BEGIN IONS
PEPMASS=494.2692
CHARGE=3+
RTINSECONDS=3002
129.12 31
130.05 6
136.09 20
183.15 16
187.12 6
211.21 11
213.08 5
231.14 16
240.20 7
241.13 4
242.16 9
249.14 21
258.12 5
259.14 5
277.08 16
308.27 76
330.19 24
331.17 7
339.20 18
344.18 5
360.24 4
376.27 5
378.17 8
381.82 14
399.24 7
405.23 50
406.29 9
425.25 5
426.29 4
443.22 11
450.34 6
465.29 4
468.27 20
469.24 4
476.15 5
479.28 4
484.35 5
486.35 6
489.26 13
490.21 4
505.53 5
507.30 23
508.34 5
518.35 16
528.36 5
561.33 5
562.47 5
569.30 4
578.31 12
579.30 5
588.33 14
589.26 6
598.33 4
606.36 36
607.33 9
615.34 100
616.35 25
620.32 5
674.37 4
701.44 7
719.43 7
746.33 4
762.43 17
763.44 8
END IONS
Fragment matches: y5 (615.34); y5²⁺ (308.27); y3 (405.23); b5 (606.36); y5+i (616.35); b4 (507.30); a2 (249.14); imm(Y) (136.09); y6 (762.43); y4 (518.35); y2 (277.08); y6²⁺ (381.82); b5-H2O (588.33); b4-H2O (489.26); a5 (578.31); b5+i (607.33); y3+i (406.29); b3 (378.17); y6+i (763.44); b6-H2O (701.44); b6 (719.43); b5-H2O+i (589.26); b4+i (508.34); y5-NH3 (598.33); b4-H2O+i (490.21)
Interpretation: YITEVLFPIKEE
Reliability: 99%
Runners-up: none close
PTMs: none
Formula: C71H109N13O21
Calculated monoisotopic mass: 1479.7861 Da
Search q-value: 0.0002
Protein match: Transcription activator effector binding (Ccel_3263, B8I0Z6)
Residues: 140-151
Protein's organism: Ruminiclostridium cellulolyticum
Precursor neutral mass: 1479.786 Da

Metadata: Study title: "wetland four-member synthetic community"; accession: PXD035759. Sample conditions: organism: Ruminiclostridium cellulolyticum + Desulfovibrio vulgaris + Methanospirillum hungatei + Methanosaeta concilii; strain: H10 + Hildenborough + JF-1 + GP6; material: cells (quad-culture cell pellet); medium: modified VM medium with 10 g/L cellulose. Digest: trypsin. Instrument used: LTQ Orbitrap Elite. Fragmentation used: HCD. Fragment masses are of low resolution, good to about 0.5 m/z.